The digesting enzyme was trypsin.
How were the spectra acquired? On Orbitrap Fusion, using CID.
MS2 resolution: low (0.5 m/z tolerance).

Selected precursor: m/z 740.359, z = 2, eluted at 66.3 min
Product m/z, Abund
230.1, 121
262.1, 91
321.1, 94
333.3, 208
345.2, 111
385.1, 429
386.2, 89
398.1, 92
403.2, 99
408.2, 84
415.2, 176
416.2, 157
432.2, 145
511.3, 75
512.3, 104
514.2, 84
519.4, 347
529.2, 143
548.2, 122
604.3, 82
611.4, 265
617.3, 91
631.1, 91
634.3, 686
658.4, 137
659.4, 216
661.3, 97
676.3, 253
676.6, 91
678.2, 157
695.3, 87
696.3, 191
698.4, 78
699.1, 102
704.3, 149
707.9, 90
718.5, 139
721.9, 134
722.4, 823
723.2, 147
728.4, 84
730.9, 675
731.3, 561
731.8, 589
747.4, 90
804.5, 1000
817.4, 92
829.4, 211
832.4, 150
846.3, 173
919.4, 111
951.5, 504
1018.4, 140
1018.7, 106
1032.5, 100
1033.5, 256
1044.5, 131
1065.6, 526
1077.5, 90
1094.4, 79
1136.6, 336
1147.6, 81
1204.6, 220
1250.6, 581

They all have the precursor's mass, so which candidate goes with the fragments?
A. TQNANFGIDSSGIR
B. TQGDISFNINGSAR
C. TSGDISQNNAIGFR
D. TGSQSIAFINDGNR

Result: A, TQNANFGIDSSGIR.

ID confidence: 0.99
Assignments: [(230.1, "b2"), (345.2, "y3"), (398.1, "b4-17"), (415.2, "b4"), (432.2, "y4"), (511.3, "b5-18"), (512.3, "b5-17"), (519.4, "y5"), (529.2, "b5"), (617.3, "y6-17"), (634.3, "y6"), (658.4, "b6-18"), (659.4, "b6-17"), (676.3, "b6"), (730.9, "precursor-18^2"), (747.4, "y7"), (804.5, "y8"), (829.4, "b8-17"), (846.3, "b8"), (951.5, "y9"), (1065.6, "y10"), (1136.6, "y11"), (1250.6, "y12")]